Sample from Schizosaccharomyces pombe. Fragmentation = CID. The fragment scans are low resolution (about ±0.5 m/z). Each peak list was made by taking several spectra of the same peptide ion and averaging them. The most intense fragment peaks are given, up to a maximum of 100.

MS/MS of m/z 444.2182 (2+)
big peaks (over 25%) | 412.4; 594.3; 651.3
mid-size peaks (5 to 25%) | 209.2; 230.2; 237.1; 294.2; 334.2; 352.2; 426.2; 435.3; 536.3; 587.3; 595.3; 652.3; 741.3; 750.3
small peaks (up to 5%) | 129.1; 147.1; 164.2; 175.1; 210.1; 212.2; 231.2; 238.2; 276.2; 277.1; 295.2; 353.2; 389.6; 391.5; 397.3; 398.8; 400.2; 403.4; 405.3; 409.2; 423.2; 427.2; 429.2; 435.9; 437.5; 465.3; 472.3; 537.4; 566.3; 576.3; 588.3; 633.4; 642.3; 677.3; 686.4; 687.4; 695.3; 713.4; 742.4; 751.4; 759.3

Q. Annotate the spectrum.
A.
ion	m/z
y2	294.2
y4	536.3
y5	651.3
y6	750.3
b2	237.1
b3	352.2
b4	465.3
b5	594.3
b6	741.3
y2-H2O	276.2
b3-H2O	334.2
a2	209.2
a5	566.3
prec-H2O++	435.3
b3 iso1	353.2
y4 iso1	537.4
b5 iso1	595.3
y5 iso1	652.3
b6 iso1	742.4
y6 iso1	751.4

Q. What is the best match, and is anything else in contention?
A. HVDIEM(ox)K (confidence 99%)